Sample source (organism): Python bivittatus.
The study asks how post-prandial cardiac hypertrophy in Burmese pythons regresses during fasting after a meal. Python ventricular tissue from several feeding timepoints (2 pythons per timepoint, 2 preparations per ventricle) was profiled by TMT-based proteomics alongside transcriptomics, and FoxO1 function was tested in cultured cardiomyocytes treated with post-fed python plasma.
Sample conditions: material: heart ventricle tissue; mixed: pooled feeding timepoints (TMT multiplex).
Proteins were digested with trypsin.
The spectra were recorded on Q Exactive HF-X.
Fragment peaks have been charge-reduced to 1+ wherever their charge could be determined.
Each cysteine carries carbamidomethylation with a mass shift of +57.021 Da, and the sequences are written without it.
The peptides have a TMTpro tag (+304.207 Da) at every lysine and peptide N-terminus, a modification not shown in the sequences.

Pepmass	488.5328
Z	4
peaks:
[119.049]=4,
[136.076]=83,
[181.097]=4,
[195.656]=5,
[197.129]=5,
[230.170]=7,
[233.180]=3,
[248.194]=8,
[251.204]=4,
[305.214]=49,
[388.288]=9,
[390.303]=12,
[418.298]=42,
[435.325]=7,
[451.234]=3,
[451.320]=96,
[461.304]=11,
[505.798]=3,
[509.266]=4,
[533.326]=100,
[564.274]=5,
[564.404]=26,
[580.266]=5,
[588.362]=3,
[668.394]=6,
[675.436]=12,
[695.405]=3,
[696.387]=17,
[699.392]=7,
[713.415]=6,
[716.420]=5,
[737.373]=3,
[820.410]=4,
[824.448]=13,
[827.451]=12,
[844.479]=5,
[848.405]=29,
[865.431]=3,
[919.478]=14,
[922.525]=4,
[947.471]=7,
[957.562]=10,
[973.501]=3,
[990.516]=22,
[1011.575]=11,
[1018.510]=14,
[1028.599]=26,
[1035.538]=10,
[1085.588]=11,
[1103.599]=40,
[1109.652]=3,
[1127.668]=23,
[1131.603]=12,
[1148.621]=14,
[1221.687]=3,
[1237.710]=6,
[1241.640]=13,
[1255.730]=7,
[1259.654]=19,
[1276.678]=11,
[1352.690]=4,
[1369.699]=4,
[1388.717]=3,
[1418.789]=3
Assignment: no peptide assigned
Neutral mass: 1950.102 Da